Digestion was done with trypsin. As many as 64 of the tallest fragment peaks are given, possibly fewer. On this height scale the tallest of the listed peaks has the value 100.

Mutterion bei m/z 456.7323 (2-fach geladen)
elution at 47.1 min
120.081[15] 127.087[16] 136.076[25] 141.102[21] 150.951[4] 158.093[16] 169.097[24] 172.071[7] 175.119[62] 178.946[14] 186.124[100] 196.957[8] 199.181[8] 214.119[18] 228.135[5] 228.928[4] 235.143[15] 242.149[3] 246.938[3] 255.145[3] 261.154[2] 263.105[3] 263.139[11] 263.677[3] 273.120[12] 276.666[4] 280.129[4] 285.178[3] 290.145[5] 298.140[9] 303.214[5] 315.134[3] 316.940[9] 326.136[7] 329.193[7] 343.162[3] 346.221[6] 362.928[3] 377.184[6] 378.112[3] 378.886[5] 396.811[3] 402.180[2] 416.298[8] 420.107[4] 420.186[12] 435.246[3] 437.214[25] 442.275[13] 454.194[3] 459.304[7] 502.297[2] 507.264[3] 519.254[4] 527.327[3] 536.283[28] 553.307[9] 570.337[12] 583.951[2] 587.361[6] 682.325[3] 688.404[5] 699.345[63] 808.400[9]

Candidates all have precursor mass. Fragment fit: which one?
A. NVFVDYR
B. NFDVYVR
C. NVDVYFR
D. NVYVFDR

NVYVFDR, option D. Ion types: b and y; matched: 3 for A, 1 for B, 3 for C and 7 for D.

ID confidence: very strong, 98%
Assigned peaks: 120.081 = imm(F), 136.076 = imm(Y), 158.093 = y1-NH3, 175.119 = y1, 186.124 = a2, 214.119 = b2, 235.143 = int. VY-CO, 263.139 = int. VY, 273.120 = y2-NH3, 290.145 = y2, 377.184 = b3, 420.186 = y3-NH3, 437.214 = y3, 519.254 = y4-NH3, 536.283 = y4, 682.325 = y5-NH3, 699.345 = y5